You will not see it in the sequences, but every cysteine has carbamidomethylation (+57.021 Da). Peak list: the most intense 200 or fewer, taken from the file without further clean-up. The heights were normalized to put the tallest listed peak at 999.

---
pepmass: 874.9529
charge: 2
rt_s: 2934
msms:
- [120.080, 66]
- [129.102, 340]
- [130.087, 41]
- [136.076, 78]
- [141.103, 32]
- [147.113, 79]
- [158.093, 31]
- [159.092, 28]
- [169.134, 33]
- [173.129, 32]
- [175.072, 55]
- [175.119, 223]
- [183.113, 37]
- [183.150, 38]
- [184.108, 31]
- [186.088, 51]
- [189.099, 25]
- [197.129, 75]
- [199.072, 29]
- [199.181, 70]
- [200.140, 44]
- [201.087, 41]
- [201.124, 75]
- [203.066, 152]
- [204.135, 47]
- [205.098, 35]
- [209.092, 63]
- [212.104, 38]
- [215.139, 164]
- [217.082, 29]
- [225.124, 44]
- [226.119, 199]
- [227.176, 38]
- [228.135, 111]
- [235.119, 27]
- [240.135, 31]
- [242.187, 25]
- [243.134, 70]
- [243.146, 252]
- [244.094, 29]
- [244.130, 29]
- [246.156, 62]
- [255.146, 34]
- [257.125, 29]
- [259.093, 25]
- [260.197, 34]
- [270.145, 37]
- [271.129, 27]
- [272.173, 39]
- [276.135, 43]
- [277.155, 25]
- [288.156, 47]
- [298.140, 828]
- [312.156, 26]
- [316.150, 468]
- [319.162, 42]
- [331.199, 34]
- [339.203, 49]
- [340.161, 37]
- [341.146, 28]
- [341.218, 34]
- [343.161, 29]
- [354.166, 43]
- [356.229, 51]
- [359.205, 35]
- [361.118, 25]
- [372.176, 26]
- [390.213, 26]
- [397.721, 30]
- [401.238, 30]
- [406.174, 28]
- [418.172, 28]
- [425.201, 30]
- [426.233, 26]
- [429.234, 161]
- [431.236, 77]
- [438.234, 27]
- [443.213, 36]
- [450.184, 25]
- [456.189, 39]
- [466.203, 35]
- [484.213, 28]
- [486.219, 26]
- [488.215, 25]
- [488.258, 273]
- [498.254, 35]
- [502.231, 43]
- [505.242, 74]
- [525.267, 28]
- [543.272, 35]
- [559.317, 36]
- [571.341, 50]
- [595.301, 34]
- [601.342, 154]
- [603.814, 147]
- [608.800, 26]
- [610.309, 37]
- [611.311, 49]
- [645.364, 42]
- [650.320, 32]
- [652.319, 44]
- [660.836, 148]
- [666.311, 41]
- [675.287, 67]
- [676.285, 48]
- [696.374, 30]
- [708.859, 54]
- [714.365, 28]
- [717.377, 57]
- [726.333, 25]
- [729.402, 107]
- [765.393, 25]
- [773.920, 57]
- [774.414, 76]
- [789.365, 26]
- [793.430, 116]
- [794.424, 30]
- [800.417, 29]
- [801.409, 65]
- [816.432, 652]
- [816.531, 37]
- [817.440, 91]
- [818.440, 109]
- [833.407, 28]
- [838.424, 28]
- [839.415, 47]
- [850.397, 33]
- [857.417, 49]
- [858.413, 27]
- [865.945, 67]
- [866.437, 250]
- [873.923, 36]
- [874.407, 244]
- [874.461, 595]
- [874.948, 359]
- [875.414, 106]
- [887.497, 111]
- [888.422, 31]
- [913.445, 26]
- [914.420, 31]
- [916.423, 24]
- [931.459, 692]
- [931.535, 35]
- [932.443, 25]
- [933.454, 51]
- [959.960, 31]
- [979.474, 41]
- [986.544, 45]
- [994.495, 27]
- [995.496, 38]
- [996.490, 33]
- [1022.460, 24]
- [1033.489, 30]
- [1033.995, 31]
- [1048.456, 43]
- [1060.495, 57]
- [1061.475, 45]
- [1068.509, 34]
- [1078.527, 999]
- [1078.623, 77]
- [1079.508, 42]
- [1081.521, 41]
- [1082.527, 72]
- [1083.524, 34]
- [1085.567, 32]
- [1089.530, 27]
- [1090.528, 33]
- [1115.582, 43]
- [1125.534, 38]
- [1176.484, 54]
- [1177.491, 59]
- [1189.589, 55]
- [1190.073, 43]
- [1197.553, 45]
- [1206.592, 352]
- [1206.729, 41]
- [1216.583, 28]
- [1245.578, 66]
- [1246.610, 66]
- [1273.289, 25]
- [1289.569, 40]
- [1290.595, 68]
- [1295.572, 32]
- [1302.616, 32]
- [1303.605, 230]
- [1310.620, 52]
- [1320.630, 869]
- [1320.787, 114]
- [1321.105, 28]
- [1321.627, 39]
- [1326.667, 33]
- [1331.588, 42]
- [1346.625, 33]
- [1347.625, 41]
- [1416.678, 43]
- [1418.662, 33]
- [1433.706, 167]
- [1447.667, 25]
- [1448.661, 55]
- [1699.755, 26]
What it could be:
- DSLINKFDSQLGGQAR 0.99
Elemental formula: C74H121N23O26; Calculated mass: 1747.8853 Da; Cleavages seen: 13 of 15; Source protein: Cingulin (CGN, Q9P2M7); Position in protein: 179-194; Observed mass: 1747.891 Da; Stretches of unproven order: D1-S2, G13-Q14
Annotated peaks: 120.080 imm(F); 158.093 y1-17; 173.129 int. SL-28; 175.072 a2; 175.119 y1; 183.113 int. SL-18; 186.088 int. GQ; 199.181 int. LI-28; 200.140 int. IN-28; 201.124 int. SL; 203.066 b2; 227.176 int. LI; 228.135 int. IN; 243.146 int. NK; 246.156 y2; 257.125 int. GQA; 288.156 a3; 298.140 b3-18; 316.150 b3; 341.218 int. LIN; 356.229 int. INK; 390.213 int. NKF; 401.238 a4; 429.234 b4; 431.236 y4; 488.258 y5; 505.242 int. NKFD; 525.267 b5-18; 543.272 b5; 595.301 y11-17^2; 601.342 y6; 603.814 y11^2; 652.319 y12-17^2; 660.836 y12^2; 708.859 y13-17^2; 717.377 y13^2; 729.402 y7; 773.920 y14^2; 801.409 b7-17; 816.432 y8; 817.440 y8+i; 818.440 b7; 865.945 precursor-18^2; 866.437 precursor-17^2; 874.948 precursor^2; 913.445 y9-18; 931.459 y9; 1078.527 y10; 1189.589 y11-17

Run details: The analysed material came from Homo sapiens. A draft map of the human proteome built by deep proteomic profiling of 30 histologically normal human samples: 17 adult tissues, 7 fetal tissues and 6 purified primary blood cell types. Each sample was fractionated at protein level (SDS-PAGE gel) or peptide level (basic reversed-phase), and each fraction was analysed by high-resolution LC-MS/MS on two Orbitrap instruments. Sample details: clinical group: histologically normal; time: fetal; material: liver; extract: basic reversed-phase peptide fractionation; method: basic reversed-phase fractionation, LTQ Orbitrap Elite; fraction: 14. How were the ions fragmented? By HCD.